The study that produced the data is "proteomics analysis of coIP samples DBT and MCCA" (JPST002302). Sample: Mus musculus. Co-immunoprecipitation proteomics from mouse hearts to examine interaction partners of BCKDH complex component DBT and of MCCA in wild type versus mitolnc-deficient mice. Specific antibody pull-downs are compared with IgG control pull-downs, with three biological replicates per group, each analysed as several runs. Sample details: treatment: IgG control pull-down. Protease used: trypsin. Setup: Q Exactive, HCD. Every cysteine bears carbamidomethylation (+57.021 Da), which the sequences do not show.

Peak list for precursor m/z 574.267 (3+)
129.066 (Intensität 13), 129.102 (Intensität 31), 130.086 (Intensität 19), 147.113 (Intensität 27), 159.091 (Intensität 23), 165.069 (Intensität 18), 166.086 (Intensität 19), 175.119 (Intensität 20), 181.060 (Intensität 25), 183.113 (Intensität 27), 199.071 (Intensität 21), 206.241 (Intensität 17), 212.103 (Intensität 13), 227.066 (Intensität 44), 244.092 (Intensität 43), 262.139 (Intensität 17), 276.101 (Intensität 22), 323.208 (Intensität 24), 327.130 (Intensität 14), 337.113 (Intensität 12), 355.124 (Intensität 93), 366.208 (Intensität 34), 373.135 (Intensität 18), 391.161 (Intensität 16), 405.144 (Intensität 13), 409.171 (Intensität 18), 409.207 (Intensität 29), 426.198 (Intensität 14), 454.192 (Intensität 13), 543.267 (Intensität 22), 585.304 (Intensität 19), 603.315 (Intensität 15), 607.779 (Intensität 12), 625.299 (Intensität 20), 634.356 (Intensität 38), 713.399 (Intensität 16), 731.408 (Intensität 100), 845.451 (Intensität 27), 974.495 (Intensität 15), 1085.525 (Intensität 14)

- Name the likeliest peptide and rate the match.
  1. EDQVM(+15.99)QQ(+0.98)NPPKFDK | 95%

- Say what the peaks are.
    731.408 y6
  355.124 b3-H2O
  227.066 b2-H2O
  244.092 internal DQ
  634.356 y5
  366.208 y6^2
  129.102 y1-H2O
  409.207 y3
  845.451 y7
  147.113 y1
  323.208 internal PPK
  276.101 internal M(+15.99)Q
  543.267 y9-NH3^2
  625.299 y10^2
  585.304 internal PPKFD
  130.086 y1-NH3
  373.135 b3
  262.139 y2
  713.399 y6-H2O
  974.495 y8
  1085.525 y9-NH3
  454.192 b4-H2O
  212.103 internal NP
  405.144 internal M(+15.99)QQ(+0.98)